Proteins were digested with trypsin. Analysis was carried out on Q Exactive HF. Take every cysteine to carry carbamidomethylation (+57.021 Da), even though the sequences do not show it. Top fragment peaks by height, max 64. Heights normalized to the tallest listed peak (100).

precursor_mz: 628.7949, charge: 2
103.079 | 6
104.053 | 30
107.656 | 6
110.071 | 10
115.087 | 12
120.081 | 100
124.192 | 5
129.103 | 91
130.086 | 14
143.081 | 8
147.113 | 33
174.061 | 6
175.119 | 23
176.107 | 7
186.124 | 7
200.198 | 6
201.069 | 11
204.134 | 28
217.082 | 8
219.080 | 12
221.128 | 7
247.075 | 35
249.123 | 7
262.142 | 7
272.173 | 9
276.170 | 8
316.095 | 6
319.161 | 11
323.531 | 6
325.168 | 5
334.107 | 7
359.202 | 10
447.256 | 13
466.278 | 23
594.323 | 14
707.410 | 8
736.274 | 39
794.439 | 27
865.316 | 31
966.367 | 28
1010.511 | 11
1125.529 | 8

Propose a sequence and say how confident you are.
- MDSESLFKDGK (prob. 0.99)

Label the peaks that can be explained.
{"Imm-M": 104.053, "Imm-F": 120.081, "y1-18": 129.103, "y1-17": 130.086, "y1": 147.113, "y2-18": 186.124, "y2": 204.134, "int SE": 217.082, "a2": 219.080, "b2": 247.075, "int FK": 276.170, "b3-18": 316.095, "y3": 319.161, "b3": 334.107, "y4": 447.256, "y5": 594.323, "y6": 707.410, "y7": 794.439, "y9": 1010.511}